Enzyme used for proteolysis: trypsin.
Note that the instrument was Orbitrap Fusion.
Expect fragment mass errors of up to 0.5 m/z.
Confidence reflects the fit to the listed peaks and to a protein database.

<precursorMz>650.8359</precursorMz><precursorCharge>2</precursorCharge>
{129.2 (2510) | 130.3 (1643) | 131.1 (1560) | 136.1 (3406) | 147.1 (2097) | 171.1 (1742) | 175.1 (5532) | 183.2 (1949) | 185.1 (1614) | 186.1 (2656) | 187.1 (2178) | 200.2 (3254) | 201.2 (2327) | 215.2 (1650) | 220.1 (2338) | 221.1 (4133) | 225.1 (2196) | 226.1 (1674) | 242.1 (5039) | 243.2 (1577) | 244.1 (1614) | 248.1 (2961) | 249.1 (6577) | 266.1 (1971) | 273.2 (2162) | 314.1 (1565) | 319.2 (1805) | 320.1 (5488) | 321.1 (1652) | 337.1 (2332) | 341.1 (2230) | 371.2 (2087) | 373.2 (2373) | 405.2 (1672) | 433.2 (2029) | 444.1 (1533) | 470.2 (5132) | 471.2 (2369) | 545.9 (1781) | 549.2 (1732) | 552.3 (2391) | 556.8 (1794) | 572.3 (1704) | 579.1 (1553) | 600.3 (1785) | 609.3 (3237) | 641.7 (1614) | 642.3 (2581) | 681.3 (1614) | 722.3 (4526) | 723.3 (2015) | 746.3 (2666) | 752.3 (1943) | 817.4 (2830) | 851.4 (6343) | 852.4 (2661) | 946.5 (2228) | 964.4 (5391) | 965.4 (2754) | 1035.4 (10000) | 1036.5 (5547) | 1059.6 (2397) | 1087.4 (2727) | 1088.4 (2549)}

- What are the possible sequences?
  #1 QHAIELGYVDR, probability 0.99

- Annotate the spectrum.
  1035.4 y_9+ | 249.1 b_2-NH3+ | 851.4 y_7+ | 1036.5 y_9+ isotope | 175.1 y_1+ | 320.1 b_3-NH3+ | 964.4 y_8+ | 722.3 y_6+ | 136.1 immonium Y | 609.3 y_5+ | 248.1 b_2-H2O+ | 965.4 y_8+ isotope | 852.4 y_7+ isotope | 552.3 y_4+ | 337.1 b_3+ | 946.5 y_8-H2O+ | 371.2 y_3-H2O+ | 433.2 b_4-NH3+ | 723.3 y_6+ isotope | 266.1 b_2+ | 319.2 b_3-H2O+ | 641.7 p-H2O++

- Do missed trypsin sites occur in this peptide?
  None were missed.

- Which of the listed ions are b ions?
  b2 and b3.